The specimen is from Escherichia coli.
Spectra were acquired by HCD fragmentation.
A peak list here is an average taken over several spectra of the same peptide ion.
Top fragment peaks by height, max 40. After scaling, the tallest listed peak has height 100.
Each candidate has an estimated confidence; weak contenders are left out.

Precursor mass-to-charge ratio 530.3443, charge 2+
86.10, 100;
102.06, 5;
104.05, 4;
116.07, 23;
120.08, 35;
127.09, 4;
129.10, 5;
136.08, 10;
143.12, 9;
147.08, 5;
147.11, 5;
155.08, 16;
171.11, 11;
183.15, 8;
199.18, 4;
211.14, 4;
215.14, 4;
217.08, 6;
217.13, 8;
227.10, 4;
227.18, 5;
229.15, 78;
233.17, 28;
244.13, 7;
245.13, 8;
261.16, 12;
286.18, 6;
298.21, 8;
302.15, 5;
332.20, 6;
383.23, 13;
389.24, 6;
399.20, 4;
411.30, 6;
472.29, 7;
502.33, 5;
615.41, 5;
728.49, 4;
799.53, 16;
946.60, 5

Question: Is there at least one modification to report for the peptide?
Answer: None to report.

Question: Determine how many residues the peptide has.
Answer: Length: 9 residues.

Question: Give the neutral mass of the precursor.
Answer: Evaluating 2 × (m/z − 1.00728) gives 1058.674 Da.

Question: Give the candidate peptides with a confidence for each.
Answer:
1. IFALLLLEK 0.99

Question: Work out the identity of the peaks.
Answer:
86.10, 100 immonium L/I;
102.06, 5 immonium E;
104.05, 4 n/a;
116.07, 23 n/a;
120.08, 35 immonium F;
127.09, 4 n/a;
129.10, 5 y1-18;
136.08, 10 n/a;
143.12, 9 n/a;
147.08, 5 n/a;
147.11, 5 y1;
155.08, 16 n/a;
171.11, 11 n/a;
183.15, 8 n/a;
199.18, 4 int(LL-28);
211.14, 4 n/a;
215.14, 4 n/a;
217.08, 6 n/a;
217.13, 8 n/a;
227.10, 4 n/a;
227.18, 5 int(LL);
229.15, 78 n/a;
233.17, 28 a2;
244.13, 7 n/a;
245.13, 8 n/a;
261.16, 12 b2;
286.18, 6 n/a;
298.21, 8 int(ALL);
302.15, 5 n/a;
332.20, 6 b3;
383.23, 13 n/a;
389.24, 6 y3;
399.20, 4 n/a;
411.30, 6 int(ALLL);
472.29, 7 n/a;
502.33, 5 y4;
615.41, 5 y5;
728.49, 4 y6;
799.53, 16 y7;
946.60, 5 y8

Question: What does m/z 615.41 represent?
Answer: The annotation at m/z 615.41 is y5, which stands for the last 5 residues (LLLEK), charge 1+.